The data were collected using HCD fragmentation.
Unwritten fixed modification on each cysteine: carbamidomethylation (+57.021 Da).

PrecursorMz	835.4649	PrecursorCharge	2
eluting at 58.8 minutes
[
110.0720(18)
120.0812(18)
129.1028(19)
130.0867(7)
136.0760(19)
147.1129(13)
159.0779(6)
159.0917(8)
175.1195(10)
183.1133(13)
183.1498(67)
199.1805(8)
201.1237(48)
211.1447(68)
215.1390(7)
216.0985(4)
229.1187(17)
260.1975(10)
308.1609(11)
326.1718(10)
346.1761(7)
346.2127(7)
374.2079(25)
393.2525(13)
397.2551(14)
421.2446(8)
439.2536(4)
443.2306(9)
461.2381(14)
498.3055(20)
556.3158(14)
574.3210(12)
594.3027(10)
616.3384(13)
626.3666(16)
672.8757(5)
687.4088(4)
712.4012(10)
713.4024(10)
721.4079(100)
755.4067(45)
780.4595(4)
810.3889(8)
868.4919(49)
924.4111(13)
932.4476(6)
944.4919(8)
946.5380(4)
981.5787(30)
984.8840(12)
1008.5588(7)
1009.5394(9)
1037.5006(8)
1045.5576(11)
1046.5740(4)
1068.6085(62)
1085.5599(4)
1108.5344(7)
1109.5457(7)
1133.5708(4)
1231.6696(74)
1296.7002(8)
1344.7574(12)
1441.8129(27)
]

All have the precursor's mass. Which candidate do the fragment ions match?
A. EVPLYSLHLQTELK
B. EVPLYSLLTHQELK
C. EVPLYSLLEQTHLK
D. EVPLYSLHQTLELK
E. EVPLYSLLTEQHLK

Option C.

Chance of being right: 99%
Fragment assignments: 147.1129 -> y1 | 260.1975 -> y2 | 397.2551 -> y3 | 498.3055 -> y4 | 626.3666 -> y5 | 755.4067 -> y6 | 868.4919 -> y7 | 981.5787 -> y8 | 1068.6085 -> y9 | 1231.6696 -> y10 | 616.3384 -> y10^2 | 1344.7574 -> y11 | 672.8757 -> y11^2 | 1441.8129 -> y12 | 721.4079 -> y12^2 | 229.1187 -> b2 | 326.1718 -> b3 | 439.2536 -> b4 | 129.1028 -> y1-H2O | 130.0867 -> y1-NH3 | 712.4012 -> y12-H2O^2 | 308.1609 -> b3-H2O | 421.2446 -> b4-H2O | 201.1237 -> a2 | 183.1498 -> internal PL-CO | 211.1447 -> internal PL | 374.2079 -> internal PLY | 461.2381 -> internal PLYS | 574.3210 -> internal PLYSL | 687.4088 -> internal PLYSLL | 110.0720 -> immonium H | 136.0760 -> immonium Y